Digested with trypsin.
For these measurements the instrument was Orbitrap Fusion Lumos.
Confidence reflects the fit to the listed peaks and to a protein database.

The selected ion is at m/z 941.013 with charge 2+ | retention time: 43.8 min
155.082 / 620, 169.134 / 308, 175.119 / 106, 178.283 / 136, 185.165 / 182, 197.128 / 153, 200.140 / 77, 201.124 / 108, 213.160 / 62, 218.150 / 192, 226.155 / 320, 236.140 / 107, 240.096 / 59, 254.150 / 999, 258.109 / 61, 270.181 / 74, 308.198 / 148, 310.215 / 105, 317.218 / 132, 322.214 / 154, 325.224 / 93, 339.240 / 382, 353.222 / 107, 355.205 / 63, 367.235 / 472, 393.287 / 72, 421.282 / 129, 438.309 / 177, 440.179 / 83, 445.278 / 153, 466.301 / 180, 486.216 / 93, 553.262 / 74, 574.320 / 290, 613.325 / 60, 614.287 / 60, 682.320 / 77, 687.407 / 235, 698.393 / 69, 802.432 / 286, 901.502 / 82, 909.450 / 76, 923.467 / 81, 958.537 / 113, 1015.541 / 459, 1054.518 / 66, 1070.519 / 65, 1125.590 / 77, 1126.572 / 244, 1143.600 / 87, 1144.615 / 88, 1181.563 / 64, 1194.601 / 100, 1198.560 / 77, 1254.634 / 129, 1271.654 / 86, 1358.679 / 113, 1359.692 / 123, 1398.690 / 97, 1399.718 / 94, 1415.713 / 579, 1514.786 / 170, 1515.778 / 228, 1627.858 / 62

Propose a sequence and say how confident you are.
1. GPVLVGSQQGGVDIEQVAK [very high]

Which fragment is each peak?
* 254.150 = b3
* 155.082 = b2
* 1415.713 = y14
* 367.235 = b4
* 1015.541 = y10
* 339.240 = a4
* 226.155 = a3
* 169.134 = int(PV-CO)
* 574.320 = y5
* 802.432 = y7
* 1126.572 = y11-NH3
* 687.407 = y6
* 1515.778 = y15 isotope
* 218.150 = y2
* 185.165 = int(VL-CO)
* 466.301 = b5
* 438.309 = a5
* 1514.786 = y15
* 445.278 = y4
* 197.128 = int(PV)
* 317.218 = y3
* 1254.634 = y12-NH3
* 1359.692 = y13 isotope
* 1358.679 = y13
* 201.124 = y2-NH3
* 236.140 = b3-H2O
* 310.215 = int(PVL)
* 1194.601 = b13
* 1398.690 = y14-NH3
* 486.216 = int(DIEQ)
* 1143.600 = y11
* 1271.654 = y12
* 901.502 = y8
* 200.140 = y2-H2O
* 1125.590 = y11-H2O
* 270.181 = int(LVG)
* 213.160 = int(VL)
* 1627.858 = y16
* 258.109 = int(EQ)
* 240.096 = int(EQ-H2O)

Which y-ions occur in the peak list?
y2, y3, y4, y5, y6, y7, y8, y10, y11, y12, y13, y14, y15 and y16.

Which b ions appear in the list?
b2, b3, b4, b5 and b13.

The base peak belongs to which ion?
That peak, m/z 254.150, is b3: the first 3 residues (GPV), charge 1+.